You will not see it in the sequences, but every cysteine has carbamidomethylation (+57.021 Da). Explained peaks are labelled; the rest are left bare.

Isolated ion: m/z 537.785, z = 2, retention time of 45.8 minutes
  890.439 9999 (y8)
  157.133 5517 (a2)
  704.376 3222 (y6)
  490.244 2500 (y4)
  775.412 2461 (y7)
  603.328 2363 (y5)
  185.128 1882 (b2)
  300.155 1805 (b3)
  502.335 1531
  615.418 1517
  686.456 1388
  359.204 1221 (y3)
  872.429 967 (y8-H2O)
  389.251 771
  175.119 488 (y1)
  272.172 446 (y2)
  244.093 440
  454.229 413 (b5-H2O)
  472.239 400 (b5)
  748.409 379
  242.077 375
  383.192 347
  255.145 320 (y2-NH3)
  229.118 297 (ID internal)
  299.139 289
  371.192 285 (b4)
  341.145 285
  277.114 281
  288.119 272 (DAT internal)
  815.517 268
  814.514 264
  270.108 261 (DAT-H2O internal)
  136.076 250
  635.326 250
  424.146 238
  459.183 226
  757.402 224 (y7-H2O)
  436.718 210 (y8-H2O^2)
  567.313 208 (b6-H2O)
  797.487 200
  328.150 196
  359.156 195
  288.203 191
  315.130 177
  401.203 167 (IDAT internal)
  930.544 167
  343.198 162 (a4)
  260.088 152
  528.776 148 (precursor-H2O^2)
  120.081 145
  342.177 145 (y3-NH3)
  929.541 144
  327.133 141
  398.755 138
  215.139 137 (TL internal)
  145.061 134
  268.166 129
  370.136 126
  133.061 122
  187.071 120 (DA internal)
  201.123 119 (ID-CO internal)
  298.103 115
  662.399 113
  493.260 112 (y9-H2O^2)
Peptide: AIDATLMSPR (firm)
Mods: none
Molecular formula: C45H79N13O15S
Explained intensity: 76%
Bond coverage: 8 of 9
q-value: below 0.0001
From protein: Teneurin-2 (TENM2, Q9NT68)

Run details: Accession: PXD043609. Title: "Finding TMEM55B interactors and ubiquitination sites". Sample organism: Homo sapiens. The sample: strain: U2OS; material: cells; genotype: overexpression of TMEM55B-GFP; extract: GFP immunoprecipitation, gel bands. Protease used: trypsin. Tandem mass spectra were obtained on Orbitrap Fusion Lumos by means of HCD fragmentation.